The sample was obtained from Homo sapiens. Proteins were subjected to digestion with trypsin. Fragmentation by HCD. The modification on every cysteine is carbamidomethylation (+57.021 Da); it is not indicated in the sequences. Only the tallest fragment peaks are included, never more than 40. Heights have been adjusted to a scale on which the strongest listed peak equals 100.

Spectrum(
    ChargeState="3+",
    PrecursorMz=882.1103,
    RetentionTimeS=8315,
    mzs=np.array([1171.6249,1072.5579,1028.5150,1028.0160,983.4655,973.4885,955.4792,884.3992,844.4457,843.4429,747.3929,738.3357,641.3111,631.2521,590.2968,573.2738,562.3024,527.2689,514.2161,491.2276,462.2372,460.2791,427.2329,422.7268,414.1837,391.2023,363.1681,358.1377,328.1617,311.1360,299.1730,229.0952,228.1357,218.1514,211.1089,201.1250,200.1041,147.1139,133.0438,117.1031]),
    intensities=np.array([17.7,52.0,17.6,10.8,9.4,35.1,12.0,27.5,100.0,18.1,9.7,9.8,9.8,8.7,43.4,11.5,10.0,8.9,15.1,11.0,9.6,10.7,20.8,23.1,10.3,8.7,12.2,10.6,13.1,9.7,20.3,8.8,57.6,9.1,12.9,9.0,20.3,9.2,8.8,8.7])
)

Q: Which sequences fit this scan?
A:
1. VQAQYPGVCINNEVVEPSAEQ(+0.98)IAK	99%

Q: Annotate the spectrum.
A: 133.0438 -> imm. C(cam); 147.1139 -> y1; 200.1041 -> int. QA; 201.1250 -> y2-NH3; 211.1089 -> b2-NH3; 218.1514 -> y2; 228.1357 -> b2; 229.0952 -> int. NN; 299.1730 -> b3; 328.1617 -> int. QAQ; 358.1377 -> int. NNE; 363.1681 -> int. AQY; 414.1837 -> int. PGVC; 422.7268 -> y8++; 427.2329 -> b4; 460.2791 -> y4; 491.2276 -> int. QAQY; 514.2161 -> int. PSAEQ(+0.98); 527.2689 -> int. PGVCI; 562.3024 -> a5; 573.2738 -> b5-NH3; 590.2968 -> b5; 641.3111 -> int. PGVCIN; 747.3929 -> y7; 843.4429 -> b8; 844.4457 -> y8; 955.4792 -> y9-H2O; 973.4885 -> y9; 1028.0160 -> y19++; 1028.5150 -> y19++ 13C; 1072.5579 -> y10; 1171.6249 -> y11

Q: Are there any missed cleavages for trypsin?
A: No missed cleavages.

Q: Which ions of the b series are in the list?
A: b2, b3, b4, b5 and b8.

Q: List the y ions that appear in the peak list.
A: y1, y2, y4, y7, y8, y9, y10, y11 and y19.

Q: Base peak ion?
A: The peak at m/z 844.4457 is assigned to y8, which represents the last 8 residues (PSAEQIAK), charge 1+.